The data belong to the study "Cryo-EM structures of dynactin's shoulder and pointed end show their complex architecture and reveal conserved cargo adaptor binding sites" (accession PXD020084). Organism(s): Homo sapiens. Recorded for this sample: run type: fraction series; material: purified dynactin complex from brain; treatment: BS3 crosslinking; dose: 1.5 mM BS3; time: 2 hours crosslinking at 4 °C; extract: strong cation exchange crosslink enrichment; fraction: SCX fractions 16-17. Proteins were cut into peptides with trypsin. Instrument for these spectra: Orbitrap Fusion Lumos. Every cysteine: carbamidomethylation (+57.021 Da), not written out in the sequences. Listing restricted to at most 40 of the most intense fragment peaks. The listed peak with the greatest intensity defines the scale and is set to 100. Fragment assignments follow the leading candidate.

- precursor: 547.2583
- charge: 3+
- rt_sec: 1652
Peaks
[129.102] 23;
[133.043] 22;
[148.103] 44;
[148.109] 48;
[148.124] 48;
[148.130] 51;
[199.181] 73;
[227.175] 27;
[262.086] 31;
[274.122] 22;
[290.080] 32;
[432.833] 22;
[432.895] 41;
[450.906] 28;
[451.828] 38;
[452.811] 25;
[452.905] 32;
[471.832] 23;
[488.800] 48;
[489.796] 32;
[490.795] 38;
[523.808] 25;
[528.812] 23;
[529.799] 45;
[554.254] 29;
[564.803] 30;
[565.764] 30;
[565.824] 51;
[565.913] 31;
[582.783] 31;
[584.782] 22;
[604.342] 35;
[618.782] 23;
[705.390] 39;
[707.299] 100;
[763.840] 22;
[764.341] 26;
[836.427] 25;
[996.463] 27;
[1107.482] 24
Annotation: y(5) 604.342 | y(6) +T 705.390 | y(7) +M 836.427 | y(8) +C 996.463 | y(11)^2 +CEQ 707.299 | y(12)^2 +L 763.840 | b(2) +IL 227.175 | y(1)-H2O 129.102 | y(9)-NH3 1107.482 | y(9)-NH3^2 554.254 | a(2) 199.181 | immonium C(cam) 133.043 | y(12)^2 M+1 764.341
Best match: ILCEQCMTSNQKK (confidence 99%)
PTMs: only the fixed ones; Chemical formula: C65H114N20O23S3; Matched intensity: 34%; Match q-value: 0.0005; Protein: Transcriptional repressor p66-beta (GATAD2B, Q8WXI9); Neutral mass: 1638.753 Da